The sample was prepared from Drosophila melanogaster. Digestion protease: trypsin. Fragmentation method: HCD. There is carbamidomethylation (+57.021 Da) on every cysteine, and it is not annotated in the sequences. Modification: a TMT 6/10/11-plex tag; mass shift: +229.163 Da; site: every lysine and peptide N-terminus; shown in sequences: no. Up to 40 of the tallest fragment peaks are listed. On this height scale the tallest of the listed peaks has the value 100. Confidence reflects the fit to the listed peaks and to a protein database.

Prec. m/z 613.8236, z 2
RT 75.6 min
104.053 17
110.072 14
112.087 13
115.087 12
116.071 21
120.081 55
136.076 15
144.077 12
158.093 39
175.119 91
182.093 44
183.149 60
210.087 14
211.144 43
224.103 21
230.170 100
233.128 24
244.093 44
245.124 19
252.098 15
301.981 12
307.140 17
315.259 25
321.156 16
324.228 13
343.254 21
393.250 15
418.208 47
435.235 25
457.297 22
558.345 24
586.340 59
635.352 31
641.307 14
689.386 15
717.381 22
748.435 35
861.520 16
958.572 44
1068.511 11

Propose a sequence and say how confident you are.
INEMFTSR
Certainty: 0.95

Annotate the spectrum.
230.170 intact tag, 175.119 y1, 586.340 b3, 120.081 imm(F), 158.093 y1-17, 315.259 a1, 558.345 a3, 457.297 b2, 717.381 b4, 343.254 b1, 245.124 y2-17, 104.053 imm(M), 321.156 y5^2+, 689.386 a4, 641.307 y5, 112.087 imm(R-17)

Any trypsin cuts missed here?
Zero missed sites.

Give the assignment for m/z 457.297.
The peak at m/z 457.297 is b2: the first 2 residues (IN), charge 1+.